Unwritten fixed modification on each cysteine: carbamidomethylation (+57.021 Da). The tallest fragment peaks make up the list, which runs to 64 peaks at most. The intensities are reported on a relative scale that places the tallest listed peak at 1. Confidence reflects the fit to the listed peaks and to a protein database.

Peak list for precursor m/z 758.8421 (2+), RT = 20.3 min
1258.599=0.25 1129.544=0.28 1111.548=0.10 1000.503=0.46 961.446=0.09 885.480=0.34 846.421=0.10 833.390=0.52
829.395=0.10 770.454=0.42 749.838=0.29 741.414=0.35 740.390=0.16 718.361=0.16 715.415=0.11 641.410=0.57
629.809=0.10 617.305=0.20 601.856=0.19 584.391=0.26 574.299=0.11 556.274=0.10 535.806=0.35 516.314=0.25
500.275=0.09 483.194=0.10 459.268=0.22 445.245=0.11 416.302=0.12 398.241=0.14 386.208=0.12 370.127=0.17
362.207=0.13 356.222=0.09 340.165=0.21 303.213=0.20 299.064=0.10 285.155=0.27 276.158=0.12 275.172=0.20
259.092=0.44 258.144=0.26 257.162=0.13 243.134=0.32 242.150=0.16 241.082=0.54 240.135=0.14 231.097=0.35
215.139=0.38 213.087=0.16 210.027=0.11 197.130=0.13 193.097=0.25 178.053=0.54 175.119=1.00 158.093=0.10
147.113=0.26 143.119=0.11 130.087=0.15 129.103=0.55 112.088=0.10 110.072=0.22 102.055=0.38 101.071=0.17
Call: EEEEDDEGPALKR
Match confidence: 99%
Calculated mass: 1515.6689 Da; Explained intensity: 43%; Protein match: Parathymosin (PTMS, P20962); Location: 69-81; Precursor neutral mass: 1515.670 Da; Order taken from the database: P9-A10
Ions assigned:
175.119,y1
641.410,y6
241.082,b2-H2O
1000.503,y9
259.092,b2
770.454,y7
102.055,a1
231.097,a2
885.480,y8
749.838,precursor-H2O 2+
1129.544,y10
584.391,y5
1258.599,y11
303.213,y2
370.127,b3-H2O
416.302,y3
556.274,y10-H2O 2+
158.093,y1-NH3
629.809,y11 2+
112.088,R-NH3 immonium
1111.548,y10-H2O

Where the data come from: The analysed material came from Homo sapiens. The fragments were produced by HCD.